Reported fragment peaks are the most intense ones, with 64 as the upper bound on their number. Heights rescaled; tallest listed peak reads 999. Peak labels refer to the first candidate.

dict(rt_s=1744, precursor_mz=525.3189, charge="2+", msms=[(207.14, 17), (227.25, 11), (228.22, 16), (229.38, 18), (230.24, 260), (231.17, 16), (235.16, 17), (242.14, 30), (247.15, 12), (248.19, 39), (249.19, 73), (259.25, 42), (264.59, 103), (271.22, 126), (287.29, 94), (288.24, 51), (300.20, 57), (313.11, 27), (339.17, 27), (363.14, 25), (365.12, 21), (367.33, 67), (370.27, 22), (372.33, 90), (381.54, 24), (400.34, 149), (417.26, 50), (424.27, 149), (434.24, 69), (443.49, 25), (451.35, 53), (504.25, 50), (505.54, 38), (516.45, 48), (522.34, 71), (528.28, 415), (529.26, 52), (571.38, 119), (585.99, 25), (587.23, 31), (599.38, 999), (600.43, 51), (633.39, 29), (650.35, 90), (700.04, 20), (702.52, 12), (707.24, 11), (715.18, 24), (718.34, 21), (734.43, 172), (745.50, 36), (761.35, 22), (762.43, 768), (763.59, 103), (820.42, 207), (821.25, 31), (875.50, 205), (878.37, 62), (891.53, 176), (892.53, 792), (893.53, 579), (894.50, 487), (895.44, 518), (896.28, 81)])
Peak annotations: 288.24 (y2 +IR), 451.35 (y3 +Y), 522.34 (y4 +A), 650.35 (y5 +Q), 287.29 (b1 +[TMT6plex]-G), 400.34 (b2 +L), 528.28 (b3 +Q), 599.38 (b4 +A), 762.43 (b5 +Y), 875.50 (b6 +I), 271.22 (y2-NH3), 434.24 (y3-NH3), 504.25 (y4-H2O), 633.39 (y5-NH3), 259.25 (a1), 372.33 (a2), 571.38 (a4), 734.43 (a5), 516.45 (p-H2O^2), 529.26 (b3 M+1), 600.43 (b4 M+1)
Best candidate: [TMT6plex]-GLQAYIR
Match confidence: 99%
Alternative assignments: nothing close
Modified residues: a TMT 6/10/11-plex tag on the N-terminus
Explained intensity: 46%
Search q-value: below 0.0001
Protein match: Aromatic-L-amino-acid decarboxylase (Ddc, O88533)
Protein positions: 373-379
Precursor neutral mass: 1048.623 Da

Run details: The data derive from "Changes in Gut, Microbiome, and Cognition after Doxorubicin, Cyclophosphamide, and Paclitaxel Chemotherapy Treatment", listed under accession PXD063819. Taxon: Mus musculus. Enzymatic digestion was performed using trypsin. Data were collected on Orbitrap Eclipse. Expect fragment mass errors of up to 0.5 m/z.